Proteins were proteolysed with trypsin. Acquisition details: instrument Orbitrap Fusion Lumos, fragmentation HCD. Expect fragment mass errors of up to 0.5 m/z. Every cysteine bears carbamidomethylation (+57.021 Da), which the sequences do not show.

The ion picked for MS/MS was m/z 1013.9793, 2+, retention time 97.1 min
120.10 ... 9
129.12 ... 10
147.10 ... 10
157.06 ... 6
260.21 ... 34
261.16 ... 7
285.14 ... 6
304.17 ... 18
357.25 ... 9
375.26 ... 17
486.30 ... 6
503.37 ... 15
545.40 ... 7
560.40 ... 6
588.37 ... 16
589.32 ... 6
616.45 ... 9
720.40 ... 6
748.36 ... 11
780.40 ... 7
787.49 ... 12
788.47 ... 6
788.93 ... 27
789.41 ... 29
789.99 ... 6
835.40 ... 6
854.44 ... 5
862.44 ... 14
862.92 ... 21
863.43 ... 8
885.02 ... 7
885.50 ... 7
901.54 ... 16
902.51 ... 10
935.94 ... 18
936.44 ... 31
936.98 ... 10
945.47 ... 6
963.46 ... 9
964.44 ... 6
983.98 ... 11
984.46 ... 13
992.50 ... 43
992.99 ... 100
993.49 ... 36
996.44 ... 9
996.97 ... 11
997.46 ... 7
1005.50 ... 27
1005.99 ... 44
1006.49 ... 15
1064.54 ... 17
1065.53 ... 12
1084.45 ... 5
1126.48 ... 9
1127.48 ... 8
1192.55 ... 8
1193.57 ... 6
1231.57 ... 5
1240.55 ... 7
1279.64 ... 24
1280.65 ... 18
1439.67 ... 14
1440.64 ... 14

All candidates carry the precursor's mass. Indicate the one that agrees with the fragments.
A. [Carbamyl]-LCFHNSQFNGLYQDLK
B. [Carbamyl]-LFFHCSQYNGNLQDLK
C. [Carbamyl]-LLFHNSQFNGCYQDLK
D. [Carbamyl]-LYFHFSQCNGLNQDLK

Answer: B
Matched fragment ions of the b and y series: 6 for A, 23 for B, 7 for C and 12 for D.

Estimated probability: 85%
Annotation:
ion	m/z
y2	260.21
y13²⁺	788.93
y11	1279.64
y15²⁺	935.94
b2	304.17
y11 iso1	1280.65
y9	1064.54
y3	375.26
y8	901.54
b4	588.37
y4	503.37
y12 iso1	1440.64
y12	1439.67
y14²⁺	862.44
y7	787.49
y9 iso1	1065.53
b5	748.36
y1	147.10
y8 iso1	902.51
a1 or y1-H2O	129.12
y5	616.45
y3-H2O	357.25
b8	1126.48
b7	963.46
imm F	120.10
y10	1192.55
b9	1240.55
b7-H2O	945.47
b7 iso1	964.44
b4 iso1	589.32
b1	157.06
b6	835.40
a4	560.40
y4-NH3	486.30
y10 iso1	1193.57
y7 iso1	788.47